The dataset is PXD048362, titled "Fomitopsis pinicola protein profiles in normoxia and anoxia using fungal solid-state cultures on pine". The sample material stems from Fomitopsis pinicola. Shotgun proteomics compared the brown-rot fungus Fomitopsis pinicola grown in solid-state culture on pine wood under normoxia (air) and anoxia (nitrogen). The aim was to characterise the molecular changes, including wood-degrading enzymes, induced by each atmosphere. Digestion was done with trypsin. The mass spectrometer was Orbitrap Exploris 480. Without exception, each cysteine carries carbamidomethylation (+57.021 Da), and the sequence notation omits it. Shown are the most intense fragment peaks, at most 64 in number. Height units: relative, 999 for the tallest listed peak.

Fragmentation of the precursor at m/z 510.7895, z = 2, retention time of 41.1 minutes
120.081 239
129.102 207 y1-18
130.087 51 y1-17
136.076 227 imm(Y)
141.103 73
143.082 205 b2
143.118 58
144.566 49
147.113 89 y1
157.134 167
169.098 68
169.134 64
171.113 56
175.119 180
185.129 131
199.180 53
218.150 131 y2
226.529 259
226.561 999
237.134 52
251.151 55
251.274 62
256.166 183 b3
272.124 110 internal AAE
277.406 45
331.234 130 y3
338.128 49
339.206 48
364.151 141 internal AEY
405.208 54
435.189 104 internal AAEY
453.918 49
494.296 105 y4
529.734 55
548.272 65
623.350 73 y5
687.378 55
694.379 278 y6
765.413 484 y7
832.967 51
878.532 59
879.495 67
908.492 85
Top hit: AAIAAEYLAK (confidence 99%)
Mass error: -0.7 ppm | Backbone bonds with an ion: 8 of 9 | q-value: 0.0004 | Measured neutral mass: 1019.564 Da | Residues the ladder does not order: none